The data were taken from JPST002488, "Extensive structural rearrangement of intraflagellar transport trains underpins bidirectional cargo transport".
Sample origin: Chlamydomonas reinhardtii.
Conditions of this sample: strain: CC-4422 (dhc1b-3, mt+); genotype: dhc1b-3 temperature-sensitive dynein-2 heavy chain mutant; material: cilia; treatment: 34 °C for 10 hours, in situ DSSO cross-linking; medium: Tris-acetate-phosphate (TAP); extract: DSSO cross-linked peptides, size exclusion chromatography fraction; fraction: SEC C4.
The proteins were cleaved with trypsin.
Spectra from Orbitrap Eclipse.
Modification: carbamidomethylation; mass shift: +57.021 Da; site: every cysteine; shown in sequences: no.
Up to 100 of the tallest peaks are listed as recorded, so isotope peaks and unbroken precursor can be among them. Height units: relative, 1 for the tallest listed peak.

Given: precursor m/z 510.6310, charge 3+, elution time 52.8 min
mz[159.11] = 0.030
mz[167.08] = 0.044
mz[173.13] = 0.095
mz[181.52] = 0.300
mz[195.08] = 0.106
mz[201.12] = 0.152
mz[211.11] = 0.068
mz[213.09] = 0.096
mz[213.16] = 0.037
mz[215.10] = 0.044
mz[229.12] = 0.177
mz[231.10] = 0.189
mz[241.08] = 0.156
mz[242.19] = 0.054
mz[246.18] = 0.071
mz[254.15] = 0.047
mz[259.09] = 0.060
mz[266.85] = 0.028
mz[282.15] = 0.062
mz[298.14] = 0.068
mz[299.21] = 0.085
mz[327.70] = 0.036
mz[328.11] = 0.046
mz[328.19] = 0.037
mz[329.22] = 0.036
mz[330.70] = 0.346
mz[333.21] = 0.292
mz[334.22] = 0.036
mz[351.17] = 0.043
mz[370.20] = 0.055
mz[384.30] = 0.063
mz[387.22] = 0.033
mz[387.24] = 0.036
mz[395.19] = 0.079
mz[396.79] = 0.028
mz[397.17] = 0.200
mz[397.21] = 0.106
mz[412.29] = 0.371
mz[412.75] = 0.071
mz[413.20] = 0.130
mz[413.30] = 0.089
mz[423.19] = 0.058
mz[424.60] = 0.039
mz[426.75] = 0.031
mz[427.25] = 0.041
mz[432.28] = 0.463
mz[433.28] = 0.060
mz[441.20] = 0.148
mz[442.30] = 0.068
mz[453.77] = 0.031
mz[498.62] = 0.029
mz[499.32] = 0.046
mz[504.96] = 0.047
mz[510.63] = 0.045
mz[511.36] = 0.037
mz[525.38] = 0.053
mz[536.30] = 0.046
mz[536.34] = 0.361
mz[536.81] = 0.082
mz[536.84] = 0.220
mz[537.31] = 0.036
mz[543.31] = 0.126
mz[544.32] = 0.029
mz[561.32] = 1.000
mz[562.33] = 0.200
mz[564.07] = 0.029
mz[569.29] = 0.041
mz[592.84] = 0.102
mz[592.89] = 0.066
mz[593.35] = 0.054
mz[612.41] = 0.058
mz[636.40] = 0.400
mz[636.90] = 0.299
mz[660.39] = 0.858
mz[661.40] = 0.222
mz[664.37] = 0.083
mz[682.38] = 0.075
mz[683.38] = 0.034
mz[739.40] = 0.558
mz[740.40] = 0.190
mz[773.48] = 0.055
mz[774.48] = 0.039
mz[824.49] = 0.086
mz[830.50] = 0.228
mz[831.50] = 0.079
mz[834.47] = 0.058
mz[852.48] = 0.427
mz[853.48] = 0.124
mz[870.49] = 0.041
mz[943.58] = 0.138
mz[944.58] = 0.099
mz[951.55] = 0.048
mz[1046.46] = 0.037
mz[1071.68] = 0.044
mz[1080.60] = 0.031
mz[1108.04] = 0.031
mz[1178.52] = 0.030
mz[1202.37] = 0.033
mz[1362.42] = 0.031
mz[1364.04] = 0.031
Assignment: EESIKLGIVEVSVK
How sure: very strong
Formula: C68H120N16O23 | Mass error: -0.0 ppm | Cleavages seen: 11 of 13 | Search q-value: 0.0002 | Protein match: Uncharacterized protein (CHLRE_16g680342v5, A0A2K3CVY4) | Residues: 86-99
Interpreted peaks:
173.13,int. SI-CO
201.12,int. SI
211.11,int. VE-H2O
213.16,int. IV
229.12,int. VE
231.10,a2
241.08,b2-H2O
242.19,int. IK
246.18,y2
259.09,b2
299.21,int. KLG
328.11,b3-H2O
328.19,int. VEV
329.22,int. SIK
330.70,y6^2
333.21,y3
334.22,y3 M+1
370.20,b7-H2O^2
387.24,y7^2
412.29,int. IKLG
413.30,int. IKLG M+1
424.60,y12^3
426.75,b8-H2O^2
432.28,y4
433.28,y4 M+1
441.20,b4-H2O
442.30,int. SIKL
510.63,precursor^3
536.34,y10^2
536.84,y10^2 M+1
543.31,y5-H2O
544.32,y5-H2O M+1
561.32,y5
562.33,y5 M+1
569.29,b5-H2O
592.89,y11^2
636.40,y12^2
636.90,y12^2 M+1
660.39,y6
661.40,y6 M+1
682.38,b6-H2O
683.38,b6-H2O M+1
739.40,b7-H2O
740.40,b7-H2O M+1
773.48,y7
774.48,y7 M+1
830.50,y8
831.50,y8 M+1
852.48,b8-H2O
853.48,b8-H2O M+1
870.49,b8
943.58,y9
944.58,y9 M+1
951.55,b9-H2O
1071.68,y10
1080.60,b10-H2O